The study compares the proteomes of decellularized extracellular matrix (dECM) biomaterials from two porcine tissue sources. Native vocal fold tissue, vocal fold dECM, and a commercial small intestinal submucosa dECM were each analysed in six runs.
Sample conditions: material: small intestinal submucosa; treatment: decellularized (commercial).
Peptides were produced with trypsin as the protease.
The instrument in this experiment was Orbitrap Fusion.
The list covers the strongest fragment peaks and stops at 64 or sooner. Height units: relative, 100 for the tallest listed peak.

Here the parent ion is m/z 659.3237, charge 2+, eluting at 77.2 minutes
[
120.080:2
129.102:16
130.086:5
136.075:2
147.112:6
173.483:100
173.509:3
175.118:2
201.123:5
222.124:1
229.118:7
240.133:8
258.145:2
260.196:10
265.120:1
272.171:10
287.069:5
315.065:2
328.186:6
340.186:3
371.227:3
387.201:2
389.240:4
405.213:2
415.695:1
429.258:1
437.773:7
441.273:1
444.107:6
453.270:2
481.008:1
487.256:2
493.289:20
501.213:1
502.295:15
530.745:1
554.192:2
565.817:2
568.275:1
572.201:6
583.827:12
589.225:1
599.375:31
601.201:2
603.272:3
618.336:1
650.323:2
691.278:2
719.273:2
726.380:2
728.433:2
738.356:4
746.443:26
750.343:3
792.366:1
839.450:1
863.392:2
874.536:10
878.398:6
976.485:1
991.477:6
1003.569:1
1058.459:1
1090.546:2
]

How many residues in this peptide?
10 amino acid residues.

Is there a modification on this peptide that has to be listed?
Yes, modified as follows: trioxidation on C1.

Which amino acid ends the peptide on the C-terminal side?
K (lysine).

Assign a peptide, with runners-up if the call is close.
C[Trioxidation]YEKFPLELK - highly likely

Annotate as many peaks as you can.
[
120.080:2 imm F
129.102:16 y_1-H2O
130.086:5 y_1-NH3
136.075:2 imm Y
147.112:6 y_1
173.483:100 none
173.509:3 none
175.118:2 none
201.123:5 none
222.124:1 none
229.118:7 none
240.133:8 internal EK-H2O
258.145:2 internal EK
260.196:10 y_2
265.120:1 none
272.171:10 none
287.069:5 a_2
315.065:2 b_2
328.186:6 none
340.186:3 internal PLE
371.227:3 y_3-H2O
387.201:2 internal EKF-H2O
389.240:4 y_3
405.213:2 internal EKF
415.695:1 none
429.258:1 y_7-NH3²⁺
437.773:7 y_7²⁺
441.273:1 none
444.107:6 b_3
453.270:2 internal PLEL
481.008:1 none
487.256:2 internal FPLE
493.289:20 y_8-H2O²⁺
501.213:1 none
502.295:15 y_8²⁺
530.745:1 none
554.192:2 b_4-H2O
565.817:2 none
568.275:1 internal YEKF
572.201:6 b_4
583.827:12 y_9²⁺
589.225:1 none
599.375:31 y_5
601.201:2 none
603.272:3 none
618.336:1 none
650.323:2 precursor-H2O²⁺
691.278:2 a_5
719.273:2 b_5
726.380:2 none
728.433:2 y_6-H2O
738.356:4 none
746.443:26 y_6
750.343:3 none
792.366:1 none
839.450:1 none
863.392:2 none
874.536:10 y_7
878.398:6 none
976.485:1 none
991.477:6 none
1003.569:1 none
1058.459:1 b_8
1090.546:2 none
]

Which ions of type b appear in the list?
b2, b3, b4, b5 and b8.

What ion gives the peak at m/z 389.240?
The ion y_3 accounts for m/z 389.240: the last 3 residues (ELK), charge 1+.